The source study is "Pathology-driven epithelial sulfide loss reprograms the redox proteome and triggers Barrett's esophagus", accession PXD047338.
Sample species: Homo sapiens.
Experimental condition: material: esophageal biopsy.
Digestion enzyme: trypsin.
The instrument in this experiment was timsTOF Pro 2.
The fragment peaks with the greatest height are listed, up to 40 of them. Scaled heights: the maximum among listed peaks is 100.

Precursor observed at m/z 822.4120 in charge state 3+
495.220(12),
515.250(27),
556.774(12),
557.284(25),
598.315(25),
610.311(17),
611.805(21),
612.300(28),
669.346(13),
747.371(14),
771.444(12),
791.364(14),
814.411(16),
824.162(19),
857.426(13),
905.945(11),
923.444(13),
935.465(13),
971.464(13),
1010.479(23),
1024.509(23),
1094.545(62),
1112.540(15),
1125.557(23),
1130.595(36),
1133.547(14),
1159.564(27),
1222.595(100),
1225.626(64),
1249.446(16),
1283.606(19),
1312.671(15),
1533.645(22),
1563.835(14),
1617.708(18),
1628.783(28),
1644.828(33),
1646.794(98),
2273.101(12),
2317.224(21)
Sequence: ATSGPAIASTATTLPTTTSQLM[Oxidation]AEK (confidence 0.90)
Molecular formula: C103H177N27O40S | Calculated mass: 2464.2367 Da | From protein: Uncharacterized protein C6orf132 (C6orf132, Q5T0Z8) | Organism: Homo sapiens
Fragment annotation: b7 598.315; y11 2+ 611.805; b8 669.346; b10 857.426; y8 923.444; y9 1024.509; y22-H2O 2+ 1094.545; b13-H2O 1112.540; y10 1125.557; y11 1222.595; b14-H2O 1225.626